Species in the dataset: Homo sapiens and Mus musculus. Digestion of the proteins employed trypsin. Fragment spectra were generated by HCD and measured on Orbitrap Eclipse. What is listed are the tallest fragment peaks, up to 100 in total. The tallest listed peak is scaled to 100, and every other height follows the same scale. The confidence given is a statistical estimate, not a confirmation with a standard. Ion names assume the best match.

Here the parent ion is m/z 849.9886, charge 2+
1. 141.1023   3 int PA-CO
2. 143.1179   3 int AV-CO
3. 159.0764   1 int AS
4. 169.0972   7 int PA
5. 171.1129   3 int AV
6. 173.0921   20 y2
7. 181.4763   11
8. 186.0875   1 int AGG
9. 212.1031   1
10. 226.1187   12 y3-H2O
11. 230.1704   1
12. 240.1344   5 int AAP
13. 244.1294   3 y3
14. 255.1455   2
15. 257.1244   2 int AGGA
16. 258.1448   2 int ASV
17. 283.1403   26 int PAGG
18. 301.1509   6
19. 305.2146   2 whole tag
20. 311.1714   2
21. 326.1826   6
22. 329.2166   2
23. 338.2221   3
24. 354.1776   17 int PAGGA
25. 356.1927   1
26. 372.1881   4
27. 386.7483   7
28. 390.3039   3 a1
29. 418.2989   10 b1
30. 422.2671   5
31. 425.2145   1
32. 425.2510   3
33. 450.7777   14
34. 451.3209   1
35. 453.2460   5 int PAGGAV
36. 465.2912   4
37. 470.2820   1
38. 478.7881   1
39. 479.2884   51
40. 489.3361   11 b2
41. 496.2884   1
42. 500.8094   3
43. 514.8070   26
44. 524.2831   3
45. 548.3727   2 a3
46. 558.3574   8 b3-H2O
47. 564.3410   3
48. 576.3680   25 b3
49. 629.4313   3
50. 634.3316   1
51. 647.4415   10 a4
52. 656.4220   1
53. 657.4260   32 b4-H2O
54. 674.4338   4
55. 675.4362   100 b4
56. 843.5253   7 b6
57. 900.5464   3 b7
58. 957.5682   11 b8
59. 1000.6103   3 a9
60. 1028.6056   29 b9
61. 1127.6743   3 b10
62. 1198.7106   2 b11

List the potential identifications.
(+304.21)-LASVPAGGAVAVSAAPG
Probability: 0.99

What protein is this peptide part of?
Large ribosomal subunit protein P2 (RPLP2, P05387, Homo sapiens), residues 62 to 78; the same sequence is also encoded elsewhere (other genes: 2).

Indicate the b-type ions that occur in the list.
b1, b2, b3, b4, b6, b7, b8, b9, b10 and b11.

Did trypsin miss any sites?
It has none.